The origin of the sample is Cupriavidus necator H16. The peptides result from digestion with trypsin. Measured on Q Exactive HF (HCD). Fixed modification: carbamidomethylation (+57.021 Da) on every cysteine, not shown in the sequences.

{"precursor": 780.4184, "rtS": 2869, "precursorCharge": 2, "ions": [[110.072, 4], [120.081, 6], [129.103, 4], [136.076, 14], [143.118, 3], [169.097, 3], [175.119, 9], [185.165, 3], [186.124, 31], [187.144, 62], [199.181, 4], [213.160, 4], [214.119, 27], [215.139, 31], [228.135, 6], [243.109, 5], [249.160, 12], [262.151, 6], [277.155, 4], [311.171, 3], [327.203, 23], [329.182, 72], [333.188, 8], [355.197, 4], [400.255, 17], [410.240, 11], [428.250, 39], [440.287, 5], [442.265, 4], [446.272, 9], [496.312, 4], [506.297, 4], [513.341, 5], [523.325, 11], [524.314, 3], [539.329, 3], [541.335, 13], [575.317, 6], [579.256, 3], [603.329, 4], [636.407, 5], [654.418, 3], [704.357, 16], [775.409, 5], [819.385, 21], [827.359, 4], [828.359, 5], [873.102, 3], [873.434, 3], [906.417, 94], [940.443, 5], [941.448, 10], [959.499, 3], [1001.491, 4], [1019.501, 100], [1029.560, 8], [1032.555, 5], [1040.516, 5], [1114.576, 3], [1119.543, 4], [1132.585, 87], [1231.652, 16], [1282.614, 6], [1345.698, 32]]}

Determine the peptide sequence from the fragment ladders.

In neutral form, the 2+ precursor at m/z 780.4184 has a mass of 1558.822 Da.

Series: y; read from: C-terminus; start: water plus a proton (19.018):
y1 175.119: +156.101 = R
y2 262.151: +87.032 = S
y3 333.188: +71.037 = A
y4 446.272: +113.084 = L/I
y5 575.317: +129.045 = E
y6 704.357: +129.040 = E
y7 819.385: +115.028 = D
y8 906.417: +87.032 = S
y9 1019.501: +113.084 = L/I
y10 1132.585: +113.084 = L/I
y11 1231.652: +99.067 = V
y12 1345.698: +114.046 = N
Delta mass, final y ion to intact peptide (MH+): 214.13 = a gap that could be L/I + T

b ions, from the N-terminus, starting at a proton (1.007):
b2 215.139: +214.132 = a gap that could be L/I + T
b3 329.182: +114.043 = N
b4 428.250: +99.068 = V
b5 541.335: +113.085 = L/I
b6 654.418: +113.083 = L/I

Reading, N- to C-terminus: {214.132}NVLLSDEELASR (unresolved stretches are given as masses). L stands for leucine or isoleucine, which have the same mass.

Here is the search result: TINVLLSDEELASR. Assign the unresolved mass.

214.132: TI, 214.132 by calculation
Total: 1558.820 Da calculated, 1558.822 Da from the precursor.

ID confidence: confident, 99%
Assignments: y1 175.119, VL-CO internal 185.165, NV-CO internal 186.124, a2 187.144, VL internal 213.160, NV internal 214.119, b2 215.139, IN internal 228.135, y2 262.151, b3-H2O 311.171, INV internal 327.203, b3 329.182, y3 333.188, a4 400.255, b4-H2O 410.240, b4 428.250, INVL internal 440.287, y4 446.272, a5 513.341, b5-H2O 523.325, b5-NH3 524.314, b5 541.335, y5 575.317, b6-H2O 636.407, b6 654.418, y6 704.357, y7 819.385, y8 906.417, y9-H2O 1001.491, y9 1019.501, y10 1132.585, y11 1231.652, y12 1345.698